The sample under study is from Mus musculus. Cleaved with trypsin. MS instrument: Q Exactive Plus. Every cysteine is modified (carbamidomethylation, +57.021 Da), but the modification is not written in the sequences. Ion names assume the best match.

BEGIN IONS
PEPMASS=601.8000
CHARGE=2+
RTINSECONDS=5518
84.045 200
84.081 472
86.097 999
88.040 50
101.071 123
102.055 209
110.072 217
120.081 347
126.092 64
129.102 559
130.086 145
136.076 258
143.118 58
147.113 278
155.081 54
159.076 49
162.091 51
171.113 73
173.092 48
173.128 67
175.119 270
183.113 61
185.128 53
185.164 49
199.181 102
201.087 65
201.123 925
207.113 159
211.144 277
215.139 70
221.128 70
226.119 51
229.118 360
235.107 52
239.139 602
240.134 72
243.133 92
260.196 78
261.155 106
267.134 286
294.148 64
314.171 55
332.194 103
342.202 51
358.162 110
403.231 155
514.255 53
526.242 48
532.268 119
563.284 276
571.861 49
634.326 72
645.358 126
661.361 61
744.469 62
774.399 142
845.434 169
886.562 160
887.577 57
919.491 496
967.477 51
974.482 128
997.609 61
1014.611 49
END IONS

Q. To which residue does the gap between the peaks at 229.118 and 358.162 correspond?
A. Measured gap 129.044 versus residue mass 129.043: a match to glutamate (E).

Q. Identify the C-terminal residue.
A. Lysine, symbol K.

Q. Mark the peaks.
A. 147.113 y1 +K; 261.155 y2 +N; 332.194 y3 +A; 403.231 y4 +A; 532.268 y5 +E; 645.358 y6 +I; 774.399 y7 +Q[Deamidated]; 845.434 y8 +A; 974.482 y9 +E; 229.118 b2 +DL; 358.162 b3 +E; 129.102 y1-H2O; 130.086 y1-NH3; 514.255 y5-H2O; 314.171 y6-H2O^2; 88.040 a1; 201.123 a2; 84.045 imm. E-H2O; 84.081 imm. K-NH3; 86.097 imm. L/I; 102.055 imm. E

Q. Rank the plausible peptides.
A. DLEAQ[Deamidated]IEAANK
Estimated confidence: high
Close rivals: none in contention

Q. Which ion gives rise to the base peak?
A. At m/z 86.097 the ion is imm. L/I, which denotes the immonium ion of leucine or isoleucine.

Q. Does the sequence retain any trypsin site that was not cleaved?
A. None.

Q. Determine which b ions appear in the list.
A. b2 and b3.

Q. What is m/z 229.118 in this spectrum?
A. The signal at m/z 229.118 is annotated b2: the first 2 residues (DL), charge 1+.